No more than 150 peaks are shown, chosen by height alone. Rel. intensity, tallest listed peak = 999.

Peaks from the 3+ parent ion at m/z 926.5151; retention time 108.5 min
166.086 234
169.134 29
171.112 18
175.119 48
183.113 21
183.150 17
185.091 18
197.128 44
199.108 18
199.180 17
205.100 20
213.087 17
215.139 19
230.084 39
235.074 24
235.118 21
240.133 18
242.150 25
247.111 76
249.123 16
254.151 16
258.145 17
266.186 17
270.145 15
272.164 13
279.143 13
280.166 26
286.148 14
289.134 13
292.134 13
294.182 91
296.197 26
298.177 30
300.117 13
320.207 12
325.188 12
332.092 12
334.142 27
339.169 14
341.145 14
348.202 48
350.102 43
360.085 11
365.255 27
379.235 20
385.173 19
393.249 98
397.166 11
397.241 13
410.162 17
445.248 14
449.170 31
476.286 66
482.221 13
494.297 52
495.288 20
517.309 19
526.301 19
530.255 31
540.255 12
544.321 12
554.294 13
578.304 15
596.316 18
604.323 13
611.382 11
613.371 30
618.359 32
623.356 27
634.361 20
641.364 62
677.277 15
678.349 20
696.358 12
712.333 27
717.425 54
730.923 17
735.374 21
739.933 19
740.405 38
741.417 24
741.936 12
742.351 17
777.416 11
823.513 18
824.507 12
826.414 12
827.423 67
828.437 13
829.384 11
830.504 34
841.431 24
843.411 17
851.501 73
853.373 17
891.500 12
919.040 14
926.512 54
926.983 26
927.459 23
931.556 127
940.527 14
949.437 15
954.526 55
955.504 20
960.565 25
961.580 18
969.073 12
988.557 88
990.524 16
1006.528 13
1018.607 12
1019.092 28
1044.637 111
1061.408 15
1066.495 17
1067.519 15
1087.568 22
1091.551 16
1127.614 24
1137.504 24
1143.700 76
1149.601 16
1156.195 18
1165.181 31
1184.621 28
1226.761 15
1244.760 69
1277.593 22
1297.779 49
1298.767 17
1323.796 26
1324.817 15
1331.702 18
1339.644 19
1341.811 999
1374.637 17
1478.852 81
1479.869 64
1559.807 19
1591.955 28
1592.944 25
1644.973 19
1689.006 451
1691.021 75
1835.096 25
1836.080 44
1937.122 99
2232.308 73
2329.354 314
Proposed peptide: VM[+15.9949]SDPPVVTFPLHPTVITIVTTLQR (prob. 99%)
PTMs: oxidation on M2
Explained intensity: 64%
Bond coverage: 20 of 24
Residues the ladder does not order: V1-M2, P6-V7, T22-Q24
Ions assigned: 1341.811 [y12]; 1689.006 [y15]; 2329.354 [y21]; 931.556 [y8]; 1044.637 [y9]; 1937.122 [y17]; 393.249 [int PPVV]; 294.182 [int PPV]; 1478.852 [y13]; 1143.700 [y10]; 247.111 [b2]; 2232.308 [y20]; 1244.760 [y11]; 641.364 [int PPVVTF]; 926.512 [parent+++]; 717.425 [y6]; 494.297 [int PPVVT]; 175.119 [y1]; 348.202 [int PLH]; 1836.080 [y16]; 197.128 [int PV]; 350.102 [int M[+15.9949]SD]; 830.504 [y7]; 618.359 [y5]; 1165.181 [y21++]; 449.170 [b4]; 298.177 [int PTV]; 169.134 [int PV-CO]; 1591.955 [y14]; 334.142 [b3]; 296.197 [int PVV]; 1323.796 [y12-H2O]; 280.166 [int PTV-H2O]; 960.565 [y17-NH3++]; 242.150 [int LQ]; 235.074 [int M[+15.9949]S]; 235.118 [int HP]; 183.113 [b2-CH4SO]; 678.349 [b7-CH4SO]; 739.933 [y13++]; 517.309 [y4]; 215.139 [int IT]; 385.173 [b4-CH4SO]; 185.091 [int DP-CO]; 199.108 [int PT]; 171.112 [int PT-CO]; 1156.195 [y21-H2O++]; 742.351 [b7]; 213.087 [int DP]; 730.923 [y13-H2O++]; 249.123 [int TF]; 270.145 [b3-CH4SO]; 1226.761 [y11-H2O]; 286.148 [y2-NH3]; 300.117 [int SDP]; 482.221 [b5-CH4SO]; 397.241 [int PVVT]; 1018.607 [y18++]; 969.073 [y17++]; 332.092 [int M[+15.9949]SD-H2O]; 777.416 [b8-CH4SO]

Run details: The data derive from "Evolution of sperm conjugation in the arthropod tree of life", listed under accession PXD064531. The sample: organism: Cuerna striata; material: spermatostyles (pooled from several males); extract: SDS-PAGE gel slice, in-gel tryptic digest; fraction: gel slice 3. Proteins were subjected to digestion with trypsin. Mass spectrometer: Orbitrap Fusion Lumos.